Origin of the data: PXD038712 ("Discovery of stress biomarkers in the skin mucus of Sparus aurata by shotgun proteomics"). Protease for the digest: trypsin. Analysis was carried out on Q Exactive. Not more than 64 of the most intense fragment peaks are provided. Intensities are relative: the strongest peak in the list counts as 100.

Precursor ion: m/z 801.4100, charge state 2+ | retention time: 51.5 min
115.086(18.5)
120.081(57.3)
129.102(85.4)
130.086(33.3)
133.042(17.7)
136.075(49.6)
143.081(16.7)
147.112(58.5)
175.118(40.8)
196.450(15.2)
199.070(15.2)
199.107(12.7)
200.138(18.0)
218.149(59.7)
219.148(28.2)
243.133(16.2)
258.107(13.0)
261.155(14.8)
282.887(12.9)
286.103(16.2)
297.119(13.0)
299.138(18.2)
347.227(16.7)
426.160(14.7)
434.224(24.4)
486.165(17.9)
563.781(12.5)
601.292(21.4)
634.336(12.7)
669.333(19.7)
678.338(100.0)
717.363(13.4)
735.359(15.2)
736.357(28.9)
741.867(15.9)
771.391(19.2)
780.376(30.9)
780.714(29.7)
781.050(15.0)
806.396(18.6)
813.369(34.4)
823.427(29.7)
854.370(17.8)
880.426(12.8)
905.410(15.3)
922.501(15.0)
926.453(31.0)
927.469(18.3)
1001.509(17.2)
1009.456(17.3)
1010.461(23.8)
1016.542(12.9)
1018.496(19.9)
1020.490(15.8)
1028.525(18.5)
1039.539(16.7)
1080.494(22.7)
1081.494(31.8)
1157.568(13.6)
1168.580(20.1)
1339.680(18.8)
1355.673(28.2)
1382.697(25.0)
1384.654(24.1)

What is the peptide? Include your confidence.
SREVEPDILESEAK (very likely, 90%)

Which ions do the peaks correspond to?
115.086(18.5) n/a
120.081(57.3) n/a
129.102(85.4) y1-H2O
130.086(33.3) y1-NH3
133.042(17.7) n/a
136.075(49.6) n/a
143.081(16.7) n/a
147.112(58.5) y1
175.118(40.8) n/a
196.450(15.2) n/a
199.070(15.2) n/a
199.107(12.7) n/a
200.138(18.0) y2-H2O
218.149(59.7) y2
219.148(28.2) n/a
243.133(16.2) n/a
258.107(13.0) n/a
261.155(14.8) n/a
282.887(12.9) n/a
286.103(16.2) n/a
297.119(13.0) n/a
299.138(18.2) n/a
347.227(16.7) n/a
426.160(14.7) n/a
434.224(24.4) y4
486.165(17.9) n/a
563.781(12.5) n/a
601.292(21.4) b5
634.336(12.7) n/a
669.333(19.7) n/a
678.338(100.0) n/a
717.363(13.4) n/a
735.359(15.2) n/a
736.357(28.9) n/a
741.867(15.9) n/a
771.391(19.2) n/a
780.376(30.9) n/a
780.714(29.7) n/a
781.050(15.0) n/a
806.396(18.6) n/a
813.369(34.4) b7
823.427(29.7) n/a
854.370(17.8) n/a
880.426(12.8) n/a
905.410(15.3) n/a
922.501(15.0) n/a
926.453(31.0) b8
927.469(18.3) n/a
1001.509(17.2) y9
1009.456(17.3) n/a
1010.461(23.8) n/a
1016.542(12.9) n/a
1018.496(19.9) n/a
1020.490(15.8) n/a
1028.525(18.5) n/a
1039.539(16.7) b9
1080.494(22.7) n/a
1081.494(31.8) n/a
1157.568(13.6) n/a
1168.580(20.1) b10
1339.680(18.8) n/a
1355.673(28.2) n/a
1382.697(25.0) n/a
1384.654(24.1) b12

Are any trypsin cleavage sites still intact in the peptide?
Yes: after R2 (1 in all).

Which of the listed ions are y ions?
y1, y2, y4 and y9.